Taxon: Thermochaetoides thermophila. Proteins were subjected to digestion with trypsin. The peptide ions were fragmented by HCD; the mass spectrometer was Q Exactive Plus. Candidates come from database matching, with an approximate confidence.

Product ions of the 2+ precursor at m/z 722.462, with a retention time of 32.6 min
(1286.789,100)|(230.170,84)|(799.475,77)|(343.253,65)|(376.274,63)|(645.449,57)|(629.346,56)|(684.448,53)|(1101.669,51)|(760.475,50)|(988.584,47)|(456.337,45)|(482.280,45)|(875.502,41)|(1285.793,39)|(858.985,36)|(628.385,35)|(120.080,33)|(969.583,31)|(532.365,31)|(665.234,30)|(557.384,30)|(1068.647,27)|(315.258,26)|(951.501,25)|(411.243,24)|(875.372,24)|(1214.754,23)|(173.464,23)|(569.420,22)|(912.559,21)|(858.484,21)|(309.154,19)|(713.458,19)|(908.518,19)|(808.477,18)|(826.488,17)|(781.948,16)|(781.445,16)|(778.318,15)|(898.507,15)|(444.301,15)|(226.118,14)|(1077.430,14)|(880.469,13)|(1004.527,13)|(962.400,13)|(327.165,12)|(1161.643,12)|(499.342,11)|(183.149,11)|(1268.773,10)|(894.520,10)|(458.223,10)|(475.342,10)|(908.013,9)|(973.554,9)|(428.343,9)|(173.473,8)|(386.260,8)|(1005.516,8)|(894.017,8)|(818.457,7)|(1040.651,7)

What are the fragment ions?
376.274 y1
475.342 y2
532.365 y3
645.449 y4
760.475 y5
875.502 y6
988.584 y7
1101.669 y8
343.253 b1
456.337 b2
569.420 b3
684.448 b4
799.475 b5
912.559 b6
969.583 b7
1068.647 b8
315.258 a1
428.343 a2
1040.651 a8
713.458 precursor-H2O++
230.170 intact tag

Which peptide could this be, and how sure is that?
(+229.16)-LLLDDLGVK(+229.16) (99%)